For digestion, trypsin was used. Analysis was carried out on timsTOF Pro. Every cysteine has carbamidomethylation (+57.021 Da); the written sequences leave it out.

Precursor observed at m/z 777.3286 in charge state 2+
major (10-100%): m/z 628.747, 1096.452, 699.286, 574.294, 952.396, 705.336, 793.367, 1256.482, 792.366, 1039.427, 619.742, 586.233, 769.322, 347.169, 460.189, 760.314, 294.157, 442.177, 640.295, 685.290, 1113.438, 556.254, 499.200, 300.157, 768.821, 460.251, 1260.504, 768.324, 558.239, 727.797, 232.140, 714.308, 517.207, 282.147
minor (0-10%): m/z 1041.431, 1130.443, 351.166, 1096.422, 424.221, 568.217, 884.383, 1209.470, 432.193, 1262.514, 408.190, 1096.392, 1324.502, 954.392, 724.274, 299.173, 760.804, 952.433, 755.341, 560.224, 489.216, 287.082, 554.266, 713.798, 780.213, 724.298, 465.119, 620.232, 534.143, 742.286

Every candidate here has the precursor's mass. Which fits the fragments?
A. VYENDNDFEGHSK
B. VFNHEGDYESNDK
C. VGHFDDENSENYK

Candidate C.

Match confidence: 0.99
Matched peaks: 424.221 -> y3+; 640.295 -> y5+; 1113.438 -> y9+; 1260.504 -> y10+; 699.286 -> y11++; 727.797 -> y12++; 294.157 -> b3+; 556.254 -> b5+; 1130.443 -> b10+; 768.324 -> prec-H2O++; 768.821 -> prec-NH3++; 769.322 -> prec-NH3++ 13C